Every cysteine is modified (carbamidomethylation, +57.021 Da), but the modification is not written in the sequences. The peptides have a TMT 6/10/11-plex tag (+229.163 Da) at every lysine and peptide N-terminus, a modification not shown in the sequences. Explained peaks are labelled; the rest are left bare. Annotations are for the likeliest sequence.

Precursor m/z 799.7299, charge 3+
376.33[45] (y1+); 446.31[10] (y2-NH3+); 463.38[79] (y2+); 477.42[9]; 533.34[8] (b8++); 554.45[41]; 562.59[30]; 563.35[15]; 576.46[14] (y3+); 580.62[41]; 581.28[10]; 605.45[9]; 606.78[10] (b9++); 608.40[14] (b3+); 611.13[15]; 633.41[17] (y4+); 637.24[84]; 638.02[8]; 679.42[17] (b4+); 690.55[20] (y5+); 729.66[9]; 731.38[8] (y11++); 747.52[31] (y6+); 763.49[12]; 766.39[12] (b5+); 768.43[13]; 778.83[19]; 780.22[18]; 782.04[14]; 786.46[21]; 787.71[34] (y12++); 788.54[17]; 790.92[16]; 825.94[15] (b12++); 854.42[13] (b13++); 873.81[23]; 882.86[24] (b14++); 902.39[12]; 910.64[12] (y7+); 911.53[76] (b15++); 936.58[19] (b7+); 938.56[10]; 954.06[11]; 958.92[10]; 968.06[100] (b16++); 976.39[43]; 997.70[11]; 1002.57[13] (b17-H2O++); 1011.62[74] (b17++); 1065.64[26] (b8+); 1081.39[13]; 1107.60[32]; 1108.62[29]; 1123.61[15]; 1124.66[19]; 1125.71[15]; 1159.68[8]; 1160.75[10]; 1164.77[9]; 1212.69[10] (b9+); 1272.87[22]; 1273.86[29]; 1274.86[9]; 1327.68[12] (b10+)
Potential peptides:
- CFAASGLEFDCYGGGLSK (high, 99%)
Mods: only the fixed ones
Calculated mass: 2396.1546 Da
Bonds covered: 15 of 17
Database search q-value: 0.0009
From protein: Ubiquitin carboxyl-terminal hydrolase 1 (USP1, O94782)
Observed mass: 2396.168 Da

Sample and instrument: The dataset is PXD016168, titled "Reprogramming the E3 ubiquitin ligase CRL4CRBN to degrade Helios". The sample material stems from Homo sapiens. Sample details: run type: fraction series; strain: Jurkat; material: cells; health: T-cell acute lymphoblastic leukemia cell line; time: 4 hours; tmt channels: vehicle (DMSO) x3, ALV1 1 µM, ALV2 1 µM; fraction: 17. The protease here was trypsin. MS/MS on Orbitrap Fusion Lumos, fragmentation by CID. Fragment m/z values are accurate only to about 0.5.